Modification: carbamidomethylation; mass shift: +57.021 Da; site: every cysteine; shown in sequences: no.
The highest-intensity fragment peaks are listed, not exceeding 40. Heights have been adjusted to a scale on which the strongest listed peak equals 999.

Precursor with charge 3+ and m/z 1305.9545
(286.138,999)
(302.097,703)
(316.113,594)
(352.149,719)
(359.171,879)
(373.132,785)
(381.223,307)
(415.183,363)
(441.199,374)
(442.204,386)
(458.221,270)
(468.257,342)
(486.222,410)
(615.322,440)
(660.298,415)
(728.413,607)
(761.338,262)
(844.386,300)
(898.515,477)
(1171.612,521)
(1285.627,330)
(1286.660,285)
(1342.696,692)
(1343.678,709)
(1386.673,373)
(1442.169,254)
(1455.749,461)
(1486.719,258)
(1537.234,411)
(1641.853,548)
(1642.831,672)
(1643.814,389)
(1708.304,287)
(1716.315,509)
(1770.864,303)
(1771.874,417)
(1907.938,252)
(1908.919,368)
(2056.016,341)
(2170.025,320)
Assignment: LGDEAPNFTAETTEGTINFHEWLGNSWGILFSHPK (confidence 0.90)
Mods: none; Share of listed intensity explained: 65%; Cleavages seen: 15 of 34; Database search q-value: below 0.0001; Taxon: Nitrospira moscoviensis; Neutral mass: 3914.842 Da
Ion assignments:
(286.138,999) [b3]
(302.097,703) [int. GDE]
(316.113,594) [int. DEA]
(352.149,719) [?]
(359.171,879) [int. PNF]
(373.132,785) [int. GDEA]
(381.223,307) [y3]
(415.183,363) [b4]
(441.199,374) [?]
(442.204,386) [?]
(458.221,270) [a5]
(468.257,342) [y4]
(486.222,410) [b5]
(615.322,440) [y5]
(660.298,415) [int. PNFTAE]
(728.413,607) [y6]
(761.338,262) [?]
(844.386,300) [b8]
(898.515,477) [y8]
(1171.612,521) [y10]
(1285.627,330) [?]
(1286.660,285) [?]
(1342.696,692) [y12]
(1343.678,709) [?]
(1386.673,373) [?]
(1442.169,254) [y25-NH3++]
(1455.749,461) [y13]
(1486.719,258) [?]
(1537.234,411) [?]
(1641.853,548) [y14]
(1642.831,672) [?]
(1643.814,389) [?]
(1708.304,287) [?]
(1716.315,509) [b31-NH3++]
(1770.864,303) [y15]
(1771.874,417) [y15 isotope]
(1907.938,252) [y16]
(1908.919,368) [?]
(2056.016,341) [?]
(2170.025,320) [?]

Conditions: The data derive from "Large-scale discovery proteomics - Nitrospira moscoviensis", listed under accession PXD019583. Sample: Nitrospira moscoviensis. Digestion was done with trypsin. For these measurements the instrument was Q Exactive.